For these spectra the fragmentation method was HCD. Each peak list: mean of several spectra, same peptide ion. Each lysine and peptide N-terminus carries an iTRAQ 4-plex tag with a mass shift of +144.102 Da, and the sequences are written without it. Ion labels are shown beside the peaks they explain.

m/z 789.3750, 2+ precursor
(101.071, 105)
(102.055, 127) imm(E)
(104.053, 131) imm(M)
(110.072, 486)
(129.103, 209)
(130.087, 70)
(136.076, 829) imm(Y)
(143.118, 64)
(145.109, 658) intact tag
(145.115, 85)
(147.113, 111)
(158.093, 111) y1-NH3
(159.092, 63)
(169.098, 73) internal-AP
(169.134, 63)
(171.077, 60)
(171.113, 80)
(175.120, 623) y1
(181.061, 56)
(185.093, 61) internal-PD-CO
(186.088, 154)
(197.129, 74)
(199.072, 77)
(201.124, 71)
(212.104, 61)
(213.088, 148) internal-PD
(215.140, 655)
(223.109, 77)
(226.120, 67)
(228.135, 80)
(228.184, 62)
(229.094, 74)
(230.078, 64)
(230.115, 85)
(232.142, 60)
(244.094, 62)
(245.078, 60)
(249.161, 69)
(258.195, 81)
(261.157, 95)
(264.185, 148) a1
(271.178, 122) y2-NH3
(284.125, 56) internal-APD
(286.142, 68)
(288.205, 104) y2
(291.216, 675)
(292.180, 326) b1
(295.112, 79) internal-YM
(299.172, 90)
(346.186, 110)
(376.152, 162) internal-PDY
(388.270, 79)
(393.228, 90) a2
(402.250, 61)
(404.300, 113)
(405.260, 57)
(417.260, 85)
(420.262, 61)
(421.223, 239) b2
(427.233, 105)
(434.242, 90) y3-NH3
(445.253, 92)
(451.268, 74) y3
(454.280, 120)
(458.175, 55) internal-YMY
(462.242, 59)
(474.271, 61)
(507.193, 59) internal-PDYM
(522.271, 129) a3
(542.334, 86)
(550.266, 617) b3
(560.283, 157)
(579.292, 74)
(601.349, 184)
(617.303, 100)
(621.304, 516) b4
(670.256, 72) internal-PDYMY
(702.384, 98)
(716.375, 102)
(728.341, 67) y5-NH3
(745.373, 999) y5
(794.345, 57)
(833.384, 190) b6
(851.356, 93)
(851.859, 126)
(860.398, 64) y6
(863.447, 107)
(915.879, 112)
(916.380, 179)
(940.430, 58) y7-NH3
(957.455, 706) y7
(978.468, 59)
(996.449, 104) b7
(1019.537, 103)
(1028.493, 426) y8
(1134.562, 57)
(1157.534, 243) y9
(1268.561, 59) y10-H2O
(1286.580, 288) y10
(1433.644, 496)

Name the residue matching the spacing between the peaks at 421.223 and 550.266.
Observed difference: 129.043. Matching residue: glutamate (E). Residue mass: 129.043.

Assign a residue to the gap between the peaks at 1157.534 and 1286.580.
Difference 129.046, in line with glutamate (E) (residue mass 129.043).

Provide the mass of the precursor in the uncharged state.
First m/z − 1.00728, then × 2: 1576.735 Da.

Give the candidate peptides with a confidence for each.
FEEAPDYMYLR
Estimated probability: 99%